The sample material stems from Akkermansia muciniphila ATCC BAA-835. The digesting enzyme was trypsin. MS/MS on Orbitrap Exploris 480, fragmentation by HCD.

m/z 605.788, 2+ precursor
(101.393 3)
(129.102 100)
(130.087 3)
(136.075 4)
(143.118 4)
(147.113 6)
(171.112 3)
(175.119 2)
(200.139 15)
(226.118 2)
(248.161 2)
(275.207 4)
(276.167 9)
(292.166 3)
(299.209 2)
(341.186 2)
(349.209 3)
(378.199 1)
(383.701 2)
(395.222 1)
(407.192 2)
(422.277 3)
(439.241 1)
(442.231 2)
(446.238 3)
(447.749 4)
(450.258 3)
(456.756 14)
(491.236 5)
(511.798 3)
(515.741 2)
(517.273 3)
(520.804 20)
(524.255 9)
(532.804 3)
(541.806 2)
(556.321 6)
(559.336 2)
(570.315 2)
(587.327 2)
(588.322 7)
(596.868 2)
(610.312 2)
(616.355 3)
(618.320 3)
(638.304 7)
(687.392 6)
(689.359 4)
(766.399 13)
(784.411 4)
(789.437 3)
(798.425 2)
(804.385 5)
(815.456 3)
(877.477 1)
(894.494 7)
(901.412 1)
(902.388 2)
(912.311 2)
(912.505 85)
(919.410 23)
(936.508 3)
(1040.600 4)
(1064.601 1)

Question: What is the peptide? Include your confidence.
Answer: YKDDATAGNGAK (prob. 99%)

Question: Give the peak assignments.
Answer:
y1-H2O	129.102
y1-NH3	130.087
imm Y	136.075
y1	147.113
y2-H2O	200.139
b2	292.166
b3	407.192
y5	446.238
y11-NH3 2+	515.741
y6	517.273
y11 2+	524.255
y7	618.320
y8	689.359
y9	804.385
y10-NH3	902.388
y10	919.410

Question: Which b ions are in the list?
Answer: b2 and b3.

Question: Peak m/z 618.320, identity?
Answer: Assignment for m/z 618.320: y7, i.e. the last 7 residues (TAGNGAK), charge 1+.